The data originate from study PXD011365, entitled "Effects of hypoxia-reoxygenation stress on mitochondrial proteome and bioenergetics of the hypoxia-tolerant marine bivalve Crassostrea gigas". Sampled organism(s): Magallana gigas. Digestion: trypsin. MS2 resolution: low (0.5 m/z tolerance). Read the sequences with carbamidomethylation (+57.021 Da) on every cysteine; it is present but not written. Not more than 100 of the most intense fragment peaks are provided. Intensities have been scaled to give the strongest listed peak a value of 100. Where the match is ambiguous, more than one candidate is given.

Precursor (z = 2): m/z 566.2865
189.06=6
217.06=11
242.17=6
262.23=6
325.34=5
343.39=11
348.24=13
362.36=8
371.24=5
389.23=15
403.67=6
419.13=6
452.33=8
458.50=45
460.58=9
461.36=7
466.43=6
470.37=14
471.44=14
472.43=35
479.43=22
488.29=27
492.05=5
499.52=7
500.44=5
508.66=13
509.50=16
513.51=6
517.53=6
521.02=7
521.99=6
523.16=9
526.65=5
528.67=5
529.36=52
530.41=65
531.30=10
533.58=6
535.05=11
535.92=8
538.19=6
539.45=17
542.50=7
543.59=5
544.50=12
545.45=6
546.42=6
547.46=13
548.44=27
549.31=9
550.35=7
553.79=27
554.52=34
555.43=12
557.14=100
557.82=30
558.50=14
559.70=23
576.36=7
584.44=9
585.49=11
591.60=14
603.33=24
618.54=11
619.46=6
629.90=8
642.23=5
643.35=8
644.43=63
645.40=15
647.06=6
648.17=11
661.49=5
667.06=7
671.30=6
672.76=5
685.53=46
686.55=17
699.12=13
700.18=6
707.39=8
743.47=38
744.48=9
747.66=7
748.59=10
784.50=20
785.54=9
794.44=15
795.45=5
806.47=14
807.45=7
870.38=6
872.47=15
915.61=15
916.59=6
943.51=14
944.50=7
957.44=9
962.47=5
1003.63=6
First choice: STAEVDPGLSR (prob. 0.99)
Calculated mass: 1130.5568 Da | Cleavages seen: 7 of 10 | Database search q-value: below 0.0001 | Observed mass: 1130.558 Da
Ion assignments: 262.23 = y2; 529.36 = y5; 644.43 = y6; 743.47 = y7; 872.47 = y8; 943.51 = y9; 472.43 = y9^2; 189.06 = b2; 389.23 = b4; 488.29 = b5; 603.33 = b6; 870.38 = b9; 957.44 = b10; 242.17 = b3-H2O; 371.24 = b4-H2O; 470.37 = b5-H2O; 557.14 = precursor-H2O^2; 645.40 = y6 iso1; 744.48 = y7 iso1; 944.50 = y9 iso1